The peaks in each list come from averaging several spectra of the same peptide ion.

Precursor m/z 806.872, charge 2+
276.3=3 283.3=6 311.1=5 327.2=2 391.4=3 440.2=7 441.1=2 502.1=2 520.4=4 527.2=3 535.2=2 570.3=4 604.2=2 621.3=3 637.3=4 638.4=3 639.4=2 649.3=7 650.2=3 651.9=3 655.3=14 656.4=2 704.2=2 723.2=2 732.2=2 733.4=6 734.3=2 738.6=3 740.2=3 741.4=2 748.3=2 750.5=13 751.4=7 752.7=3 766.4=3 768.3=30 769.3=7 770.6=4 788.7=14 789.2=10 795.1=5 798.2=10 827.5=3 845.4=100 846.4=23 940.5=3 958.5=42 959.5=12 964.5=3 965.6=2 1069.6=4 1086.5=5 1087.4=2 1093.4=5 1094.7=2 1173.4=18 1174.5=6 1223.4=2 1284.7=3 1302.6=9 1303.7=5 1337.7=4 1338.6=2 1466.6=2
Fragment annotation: y2 at 276.3; y5 at 649.3; y6 at 748.3; y7 at 845.4; y8 at 958.5; y9 at 1086.5; y10 at 1173.4; y11 at 1302.6; y11^2+ at 651.9; y12^2+ at 733.4; b2 at 311.1; b3 at 440.2; b4 at 527.2; b5 at 655.3; b6 at 768.3; b8 at 964.5; b9 at 1093.4; b11 at 1337.7; b12 at 1466.6; y7-H2O at 827.5; y8-H2O at 940.5; y9-NH3 at 1069.6; y11-H2O at 1284.7; b5-H2O at 637.3; p-H2O^2+ at 798.2; b3 13C at 441.1; y5 13C at 650.2; b5 13C at 656.4; b6 13C at 769.3; y7 13C at 846.4; y8 13C at 959.5; b8 13C at 965.6; y9 13C at 1087.4; y10 13C at 1174.5; y11 13C at 1303.7; b11 13C at 1338.6
Best match: FYESQLPVEEDEK (99%)
Formula: C72H105N15O27 | Backbone bonds with an ion: 11 of 12 | Protein: Protein pet117, mitochondrial (pet117, C6Y4C1) | Protein positions: 64-76 | Protein's organism: Schizosaccharomyces pombe

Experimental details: The sample is from Schizosaccharomyces pombe. The technique used to fragment the peptides was CID. Low-resolution MS/MS; allow 0.5 m/z on fragment masses.